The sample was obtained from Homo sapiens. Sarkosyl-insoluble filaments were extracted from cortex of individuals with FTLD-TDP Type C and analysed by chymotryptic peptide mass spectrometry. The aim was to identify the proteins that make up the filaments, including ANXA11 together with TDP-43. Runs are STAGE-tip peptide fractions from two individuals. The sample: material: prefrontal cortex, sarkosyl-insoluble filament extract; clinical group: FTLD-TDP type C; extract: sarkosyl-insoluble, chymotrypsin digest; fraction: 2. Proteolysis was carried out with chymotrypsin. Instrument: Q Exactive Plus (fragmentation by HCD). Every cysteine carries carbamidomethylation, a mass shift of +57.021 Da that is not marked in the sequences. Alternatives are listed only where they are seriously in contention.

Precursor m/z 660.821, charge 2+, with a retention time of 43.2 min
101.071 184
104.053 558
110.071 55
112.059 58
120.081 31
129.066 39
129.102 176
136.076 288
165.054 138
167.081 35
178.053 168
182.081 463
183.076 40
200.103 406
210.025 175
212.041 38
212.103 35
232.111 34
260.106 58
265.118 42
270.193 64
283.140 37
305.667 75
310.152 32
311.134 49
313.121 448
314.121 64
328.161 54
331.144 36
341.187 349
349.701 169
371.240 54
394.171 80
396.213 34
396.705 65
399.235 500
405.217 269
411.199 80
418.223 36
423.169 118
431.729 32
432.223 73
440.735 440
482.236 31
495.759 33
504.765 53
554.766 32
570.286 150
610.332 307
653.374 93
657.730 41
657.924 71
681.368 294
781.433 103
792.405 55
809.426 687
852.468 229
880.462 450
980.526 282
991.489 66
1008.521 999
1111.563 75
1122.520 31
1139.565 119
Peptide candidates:
  RLEPNAQAQMY (0.99)
Modifications: none; Chemical formula: C56H89N17O18S; Matched intensity: 85%; Cleavages seen: 8 of 10; Organism: Homo sapiens; Precursor neutral mass: 1319.627 Da
Fragment assignments:
y1 +Y 182.08
y2 +M 313.12
b2 +RL 270.19
b3 +E 399.24
b5 +PN 610.33
b5++ 305.67
b6 +A 681.37
b6++ 341.19
b7 +Q 809.43
b7++ 405.22
b8 +A 880.46
b8++ 440.74
b9 +Q 1008.52
b9++ 504.77
b10 +M 1139.57
b10++ 570.29
y3-H2O 423.17
b7-NH3 792.41
b7-H2O++ 396.21
b7-NH3++ 396.71
b8-H2O++ 431.73
b8-NH3++ 432.22
b9-NH3 991.49
b9-H2O++ 495.76
a3 371.24
a6 653.37
a7 781.43
a8 852.47
a9 980.53
a10 1111.56
AQ internal 200.10
PN internal 212.10
QM-CO internal 232.11
QM internal 260.11
PNA internal 283.14
QAQ internal 328.16
AQM internal 331.14
PNAQ internal 411.20
PNAQA internal 482.24
imm. Q 101.07
imm. M 104.05
imm. Y 136.08